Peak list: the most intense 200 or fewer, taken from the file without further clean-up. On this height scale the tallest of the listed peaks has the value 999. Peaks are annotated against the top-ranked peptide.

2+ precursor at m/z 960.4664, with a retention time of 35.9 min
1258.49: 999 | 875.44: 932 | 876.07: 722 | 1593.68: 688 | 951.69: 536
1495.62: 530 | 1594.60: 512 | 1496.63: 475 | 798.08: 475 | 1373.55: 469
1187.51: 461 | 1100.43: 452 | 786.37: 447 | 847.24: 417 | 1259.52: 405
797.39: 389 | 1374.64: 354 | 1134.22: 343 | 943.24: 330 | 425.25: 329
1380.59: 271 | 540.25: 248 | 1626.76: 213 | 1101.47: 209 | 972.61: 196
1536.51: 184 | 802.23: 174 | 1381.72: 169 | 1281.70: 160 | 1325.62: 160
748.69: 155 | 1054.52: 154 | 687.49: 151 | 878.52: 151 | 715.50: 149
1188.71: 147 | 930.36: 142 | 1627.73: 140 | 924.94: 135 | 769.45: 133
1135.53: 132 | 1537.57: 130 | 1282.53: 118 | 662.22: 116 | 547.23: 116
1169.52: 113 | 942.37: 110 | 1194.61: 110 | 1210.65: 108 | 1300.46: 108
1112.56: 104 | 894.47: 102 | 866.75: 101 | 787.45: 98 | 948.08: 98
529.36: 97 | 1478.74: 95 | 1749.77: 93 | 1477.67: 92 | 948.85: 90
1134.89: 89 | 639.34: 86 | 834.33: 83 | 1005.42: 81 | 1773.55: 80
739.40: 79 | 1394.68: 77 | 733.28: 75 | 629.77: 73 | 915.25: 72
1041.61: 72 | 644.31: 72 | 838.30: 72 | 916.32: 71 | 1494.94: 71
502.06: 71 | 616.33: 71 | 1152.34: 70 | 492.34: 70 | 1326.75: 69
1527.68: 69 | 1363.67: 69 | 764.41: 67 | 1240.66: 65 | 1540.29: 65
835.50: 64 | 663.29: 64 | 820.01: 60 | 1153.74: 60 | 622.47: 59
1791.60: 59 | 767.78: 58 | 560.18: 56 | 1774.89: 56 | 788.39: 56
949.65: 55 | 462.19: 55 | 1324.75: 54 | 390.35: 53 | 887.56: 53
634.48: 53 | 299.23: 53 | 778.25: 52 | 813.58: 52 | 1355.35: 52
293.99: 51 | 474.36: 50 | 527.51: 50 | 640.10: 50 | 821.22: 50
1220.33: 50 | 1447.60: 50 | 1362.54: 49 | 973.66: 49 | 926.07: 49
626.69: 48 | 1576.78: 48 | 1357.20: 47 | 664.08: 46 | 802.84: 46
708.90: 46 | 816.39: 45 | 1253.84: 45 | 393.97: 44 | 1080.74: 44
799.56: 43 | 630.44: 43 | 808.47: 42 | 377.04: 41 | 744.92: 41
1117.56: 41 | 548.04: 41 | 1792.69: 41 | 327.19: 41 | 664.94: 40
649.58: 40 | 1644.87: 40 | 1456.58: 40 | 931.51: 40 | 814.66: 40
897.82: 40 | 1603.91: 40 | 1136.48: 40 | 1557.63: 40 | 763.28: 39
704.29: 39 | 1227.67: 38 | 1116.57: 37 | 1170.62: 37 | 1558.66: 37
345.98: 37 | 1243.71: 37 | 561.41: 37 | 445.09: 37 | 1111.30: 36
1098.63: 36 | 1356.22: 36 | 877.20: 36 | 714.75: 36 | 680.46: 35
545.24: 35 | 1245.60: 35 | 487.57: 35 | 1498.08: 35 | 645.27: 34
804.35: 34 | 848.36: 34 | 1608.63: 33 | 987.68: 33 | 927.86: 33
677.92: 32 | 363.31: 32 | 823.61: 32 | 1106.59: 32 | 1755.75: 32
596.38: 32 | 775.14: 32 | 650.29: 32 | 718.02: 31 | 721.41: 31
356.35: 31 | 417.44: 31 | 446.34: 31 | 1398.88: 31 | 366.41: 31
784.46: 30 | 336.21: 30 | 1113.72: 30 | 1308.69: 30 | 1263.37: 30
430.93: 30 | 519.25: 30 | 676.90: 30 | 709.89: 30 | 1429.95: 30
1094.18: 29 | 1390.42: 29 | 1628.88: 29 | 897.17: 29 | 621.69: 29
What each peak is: 1258.49 = y11+, 875.44 = y16++, 1593.68 = y14+, 951.69 = precursor-H2O++, 1495.62 = b15+, 1594.60 = y14+ isotope, 1496.63 = b15+ isotope, 1373.55 = y12+, 1187.51 = y10+, 1100.43 = y9+, 786.37 = y6+, 847.24 = y15++, 1259.52 = y11+ isotope, 797.39 = y14++, 1374.64 = y12+ isotope, 425.25 = y3+, 1380.59 = b14+, 540.25 = y4+, 1626.76 = b16+, 1101.47 = y9+ isotope, 972.61 = y8+, 1536.51 = y13+, 802.23 = b9-H2O+, 1381.72 = b14+ isotope, 1281.70 = b13+, 687.49 = y12++, 1188.71 = y10+ isotope, 930.36 = b10-H2O+, 1627.73 = b16+ isotope, 924.94 = y17++, 1537.57 = y13+ isotope, 1282.53 = b13+ isotope, 662.22 = b7+, 547.23 = b6+, 1169.52 = y10-H2O+, 787.45 = y6+ isotope, 529.36 = b6-H2O+, 1478.74 = b15-NH3+, 1749.77 = y16+, 1477.67 = b15-H2O+, 639.34 = y5+, 1005.42 = b11+, 1773.55 = b17+, 733.28 = b8+, 915.25 = y7+, 644.31 = b7-H2O+, 1363.67 = b14-NH3+, 663.29 = b7+ isotope, 299.23 = a4+, 293.99 = y2+, 1362.54 = b14-H2O+, 973.66 = y8+ isotope, 548.04 = b6+ isotope, 327.19 = b4+, 1116.57 = b12-H2O+, 1170.62 = y10-H2O+ isotope, 645.27 = b7-H2O+ isotope, 1608.63 = b16-H2O+, 1755.75 = b17-H2O+, 519.25 = a6+
Best match: AVGVGYDASKGEFVDMFK
Est. probability: 0.99
Modified residues: none
Chemical formula: C87H130N20O27S
Monoisotopic mass: 1918.9135 Da
Matched intensity: 58%
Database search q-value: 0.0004
Protein match: Chaperonin GroEL (groL, A0A1F2PEH1)
Residues: 472-489

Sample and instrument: Species listed for the study: Acetobacterium wieringae and Anaerotignum neopropionicum DSM 3847. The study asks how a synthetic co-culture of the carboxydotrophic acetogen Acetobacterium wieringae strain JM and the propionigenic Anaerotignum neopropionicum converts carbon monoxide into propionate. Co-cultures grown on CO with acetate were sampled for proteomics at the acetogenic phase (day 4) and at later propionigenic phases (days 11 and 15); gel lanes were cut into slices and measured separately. Cleaved with trypsin. The instrument was LTQ Orbitrap, and the fragmentation method was CID. The fragment scans are low resolution (about ±0.5 m/z).